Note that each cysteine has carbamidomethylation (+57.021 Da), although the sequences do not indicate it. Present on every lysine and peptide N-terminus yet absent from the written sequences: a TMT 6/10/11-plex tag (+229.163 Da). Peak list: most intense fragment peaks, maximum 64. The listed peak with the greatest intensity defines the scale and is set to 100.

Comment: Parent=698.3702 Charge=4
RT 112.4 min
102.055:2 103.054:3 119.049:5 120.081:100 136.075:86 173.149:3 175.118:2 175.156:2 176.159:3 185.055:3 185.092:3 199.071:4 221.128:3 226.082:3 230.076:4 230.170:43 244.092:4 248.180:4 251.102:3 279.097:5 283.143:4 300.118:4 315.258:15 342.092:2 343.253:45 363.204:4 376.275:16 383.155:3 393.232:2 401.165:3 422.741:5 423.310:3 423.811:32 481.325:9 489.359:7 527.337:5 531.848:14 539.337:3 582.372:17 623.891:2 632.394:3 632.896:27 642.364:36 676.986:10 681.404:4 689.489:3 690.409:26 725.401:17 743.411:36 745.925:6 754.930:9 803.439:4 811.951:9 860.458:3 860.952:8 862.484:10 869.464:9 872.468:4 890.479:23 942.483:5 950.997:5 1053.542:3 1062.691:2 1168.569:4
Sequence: IPSDTFYDNEDTTTDKLK [99%]
Modified residues: only the fixed ones
Calculated mass: 2789.4580 Da
Share of listed intensity explained: 90%
Cleavages seen: 16 of 17
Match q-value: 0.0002
Measured neutral mass: 2789.452 Da
Residues the ladder does not order: P2-S3
Fragment annotation: F immonium (120.081), Y immonium (136.075), b1 (343.253), cleaved tag (230.170), b5 (743.411), b4 (642.364), y3^2 (423.811), y7^2 (632.896), y8^2 (690.409), b6 (890.479), y6^2 (582.372), b5-18 (725.401), y1 (376.275), a1 (315.258), y5^2 (531.848), a6 (862.484), y10^2 (811.951), y11^2 (869.464), y9^2 (754.930), y4^2 (481.325), y11-17^2 (860.952), y2 (489.359), y9-18^2 (745.925), b3 (527.337), internal YD (279.097), y12-17^2 (942.483), y12^2 (950.997), internal DN (230.076), y10-17^2 (803.439), y8-18^2 (681.404), internal PSD (300.118), b8 (1168.569), b6-18 (872.468), internal NE (244.092), y11-18^2 (860.458), internal NE-18 (226.082), internal PSDT (401.165), internal YD-28 (251.102), b7 (1053.542), internal PS (185.092), y7-18^2 (623.891), y5 (1062.691), E immonium (102.055)

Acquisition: Derived from Mus musculus. Conditions of this sample: material: primary lung fibroblasts; tmt channels: control, hypoosmotic, hyperosmotic, low temperature, high temperature (duplicates) mixed in one run. Peptides were generated by digestion with trypsin. Peptides were fragmented with HCD and the spectra were recorded on Q Exactive.